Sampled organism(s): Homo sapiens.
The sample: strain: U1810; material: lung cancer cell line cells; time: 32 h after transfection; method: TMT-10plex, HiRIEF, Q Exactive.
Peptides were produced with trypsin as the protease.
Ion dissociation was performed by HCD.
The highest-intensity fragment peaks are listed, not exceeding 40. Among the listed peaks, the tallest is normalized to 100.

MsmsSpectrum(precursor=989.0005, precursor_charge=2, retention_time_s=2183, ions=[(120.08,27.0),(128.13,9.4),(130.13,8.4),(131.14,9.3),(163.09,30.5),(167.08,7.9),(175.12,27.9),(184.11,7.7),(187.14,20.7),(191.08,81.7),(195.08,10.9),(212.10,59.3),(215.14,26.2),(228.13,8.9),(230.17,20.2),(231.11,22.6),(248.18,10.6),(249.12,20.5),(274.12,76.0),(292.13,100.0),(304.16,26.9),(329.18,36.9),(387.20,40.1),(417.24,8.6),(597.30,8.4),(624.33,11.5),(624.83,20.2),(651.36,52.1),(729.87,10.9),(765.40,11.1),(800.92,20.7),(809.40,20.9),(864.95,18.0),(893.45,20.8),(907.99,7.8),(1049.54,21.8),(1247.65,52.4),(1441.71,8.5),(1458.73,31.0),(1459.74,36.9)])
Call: (carb)-FTLNPNPTGVQNPHIER
Confidence in the match: confident
Monoisotopic mass: 1975.9864 Da; Matched intensity: 79%; Source protein: Dual specificity mitogen-activated protein kinase kinase 4 (MAP2K4, P45985); Observed mass: 1975.986 Da
Identified fragments:
292.13 → b2
191.08 → b1
274.12 → b2-H2O
212.10 → NP internal
1247.65 → y11
651.36 → y5
387.20 → b3-H2O
329.18 → TLN internal
1458.73 → y13
163.09 → a1
175.12 → y1
120.08 → Imm-F
304.16 → y2
215.14 → TL internal
1049.54 → y9
809.40 → b7-H2O
893.45 → y7
187.14 → TL-CO internal
624.33 → y11++
765.40 → y6
729.87 → y13++
228.13 → LN internal
417.24 → y3
1441.71 → y13-NH3
597.30 → PTGVQN internal
184.11 → NP-CO internal